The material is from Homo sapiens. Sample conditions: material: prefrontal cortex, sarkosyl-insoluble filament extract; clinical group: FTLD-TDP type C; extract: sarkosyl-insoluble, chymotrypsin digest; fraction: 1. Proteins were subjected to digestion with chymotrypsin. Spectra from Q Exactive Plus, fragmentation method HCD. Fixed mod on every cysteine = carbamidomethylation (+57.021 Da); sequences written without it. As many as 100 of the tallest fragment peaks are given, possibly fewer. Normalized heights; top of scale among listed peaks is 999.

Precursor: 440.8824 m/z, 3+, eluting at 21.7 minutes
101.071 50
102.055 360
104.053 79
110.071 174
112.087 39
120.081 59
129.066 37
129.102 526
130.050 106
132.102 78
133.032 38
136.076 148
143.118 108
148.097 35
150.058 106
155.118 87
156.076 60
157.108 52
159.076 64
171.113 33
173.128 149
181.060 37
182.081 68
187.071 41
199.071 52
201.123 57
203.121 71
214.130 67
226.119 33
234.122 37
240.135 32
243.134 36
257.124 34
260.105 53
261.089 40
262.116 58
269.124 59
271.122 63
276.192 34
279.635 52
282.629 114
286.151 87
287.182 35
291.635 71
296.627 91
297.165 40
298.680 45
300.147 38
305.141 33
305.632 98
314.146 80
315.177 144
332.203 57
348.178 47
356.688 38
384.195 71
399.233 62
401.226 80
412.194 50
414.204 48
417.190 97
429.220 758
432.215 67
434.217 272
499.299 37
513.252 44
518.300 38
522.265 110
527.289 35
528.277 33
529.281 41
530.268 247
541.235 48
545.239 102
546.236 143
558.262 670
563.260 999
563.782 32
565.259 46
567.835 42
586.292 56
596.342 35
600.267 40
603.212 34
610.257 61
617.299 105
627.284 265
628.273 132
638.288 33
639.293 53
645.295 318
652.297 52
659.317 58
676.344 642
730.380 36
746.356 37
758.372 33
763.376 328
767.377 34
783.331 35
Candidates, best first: {"RGTNESLERQM": 0.99}
Modifications: none
Molecular formula: C51H89N19O20S
Calculated monoisotopic mass: 1319.6252 Da
Precursor error: +0.1 ppm
Intensity explained: 66%
Bonds covered: 9 of 10
Protein: Glial fibrillary acidic protein (GFAP, P14136)
Species: Homo sapiens
Neutral mass: 1319.625 Da
Order taken from the database: R1-G2
Peak assignments:
101.071 Q immonium
102.055 E immonium
104.053 M immonium
112.087 R-NH3 immonium
150.058 y1
159.076 internal GT
173.128 internal SL-CO
201.123 internal SL
214.130 b2
243.134 internal LE
260.105 y2-H2O
261.089 y2-NH3
271.122 b5-NH3^2+
279.635 b5^2+
286.151 internal ER
287.182 a3
297.165 b3-H2O
314.146 b6-H2O^2+
315.177 b3
399.233 internal LER
401.226 a4
412.194 b4-NH3
417.190 y3-NH3
429.220 b4
434.217 y3
522.265 b9^2+
527.289 internal LERQ
530.268 a5
541.235 b5-NH3
546.236 y4-NH3
558.262 b5
563.260 y4
586.292 b10^2+
617.299 a6
627.284 b6-H2O
628.273 b6-NH3
645.295 b6
659.317 y5-NH3
676.344 y5
730.380 a7
746.356 y6-NH3
758.372 b7
763.376 y6